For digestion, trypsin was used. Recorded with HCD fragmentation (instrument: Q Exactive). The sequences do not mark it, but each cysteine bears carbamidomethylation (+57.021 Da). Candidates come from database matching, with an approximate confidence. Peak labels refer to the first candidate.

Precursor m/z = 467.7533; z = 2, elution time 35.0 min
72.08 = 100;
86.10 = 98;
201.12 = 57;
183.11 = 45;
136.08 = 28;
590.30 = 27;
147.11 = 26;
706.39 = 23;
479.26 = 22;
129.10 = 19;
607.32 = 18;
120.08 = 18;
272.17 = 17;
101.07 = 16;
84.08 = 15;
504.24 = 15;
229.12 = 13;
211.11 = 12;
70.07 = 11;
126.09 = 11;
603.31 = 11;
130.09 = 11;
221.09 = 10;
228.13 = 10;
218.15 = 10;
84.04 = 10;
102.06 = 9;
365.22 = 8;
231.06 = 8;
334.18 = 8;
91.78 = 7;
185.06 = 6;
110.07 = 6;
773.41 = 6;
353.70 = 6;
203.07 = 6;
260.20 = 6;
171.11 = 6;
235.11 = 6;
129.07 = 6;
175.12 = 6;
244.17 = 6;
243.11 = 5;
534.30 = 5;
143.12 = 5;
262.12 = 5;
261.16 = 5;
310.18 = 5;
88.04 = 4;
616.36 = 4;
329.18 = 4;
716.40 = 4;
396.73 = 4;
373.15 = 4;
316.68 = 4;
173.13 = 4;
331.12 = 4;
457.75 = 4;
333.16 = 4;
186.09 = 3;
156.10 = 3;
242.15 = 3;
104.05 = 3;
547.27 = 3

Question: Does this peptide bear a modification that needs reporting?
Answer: No, none.

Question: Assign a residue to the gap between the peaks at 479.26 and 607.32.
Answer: They sit 128.06 apart, and that matches glutamine (Q) (residue mass 128.06).

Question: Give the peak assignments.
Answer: 147.11 y1 +K, 218.15 y2 +A, 365.22 y3 +F, 479.26 y4 +N, 607.32 y5 +Q, 706.39 y6 +V, 353.70 y6(2+), 229.12 b2 +EV, 129.10 y1-H2O, 130.09 y1-NH3, 211.11 b2-H2O, 310.18 b3-H2O, 102.06 a1, 201.12 a2, 228.13 internal VQ, 243.11 internal QN, 262.12 internal NF, 333.16 internal NFA, 72.08 immonium V, 84.04 immonium E-H2O, 84.08 immonium K-NH3, 101.07 immonium Q, 120.08 immonium F

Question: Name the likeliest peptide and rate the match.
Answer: EVVQNFAK, confident, 99%

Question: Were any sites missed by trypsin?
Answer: No.

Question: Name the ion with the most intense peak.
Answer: The signal at m/z 72.08 is annotated immonium V: the immonium ion of valine.

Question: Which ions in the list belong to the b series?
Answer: b2.